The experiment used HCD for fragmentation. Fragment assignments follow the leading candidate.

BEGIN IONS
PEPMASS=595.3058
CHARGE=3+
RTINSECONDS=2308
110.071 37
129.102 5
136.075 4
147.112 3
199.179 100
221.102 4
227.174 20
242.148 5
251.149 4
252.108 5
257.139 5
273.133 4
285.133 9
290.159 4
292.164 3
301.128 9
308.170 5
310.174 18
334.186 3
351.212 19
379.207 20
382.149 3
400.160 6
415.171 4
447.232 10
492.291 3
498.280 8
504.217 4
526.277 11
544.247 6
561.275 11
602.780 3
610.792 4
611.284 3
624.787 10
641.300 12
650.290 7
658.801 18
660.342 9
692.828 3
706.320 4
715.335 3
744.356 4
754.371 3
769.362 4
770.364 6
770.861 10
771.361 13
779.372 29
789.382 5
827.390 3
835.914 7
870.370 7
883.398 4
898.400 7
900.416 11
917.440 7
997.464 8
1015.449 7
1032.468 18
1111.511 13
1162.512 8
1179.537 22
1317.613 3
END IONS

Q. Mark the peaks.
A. imm(H) (110.071), y1-H2O (129.102), imm(Y) (136.075), y1 (147.112), a2 (199.179), b2 (227.174), int(IAG) (242.148), int(LH) (251.149), int(NH) (252.108), int(HF-CO) (257.139), int(HY-CO) (273.133), int(HF) (285.133), y2-H2O (292.164), int(HY) (301.128), int(GLH) (308.170), y2 (310.174), int(AGLH) (379.207), int(HFD) (400.160), int(NHY) (415.171), y3 (447.232), y4-NH3 (544.247), y4 (561.275), y10-NH3 2+ (650.290), y10 2+ (658.801), y5 (660.342), y13-H2O 2+ (770.364), y13-NH3 2+ (770.861), y13-NH3 2+ isotope (771.361), y13 2+ (779.372), y6 (789.382), y14 2+ (835.914), y7-NH3 (900.416), y7 (917.440), y8-NH3 (1015.449), y8 (1032.468), y9-NH3 (1162.512), y9 (1179.537)

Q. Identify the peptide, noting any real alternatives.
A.
  IIAGLHFDQEVNHYK (almost certain)

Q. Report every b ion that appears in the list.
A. b2.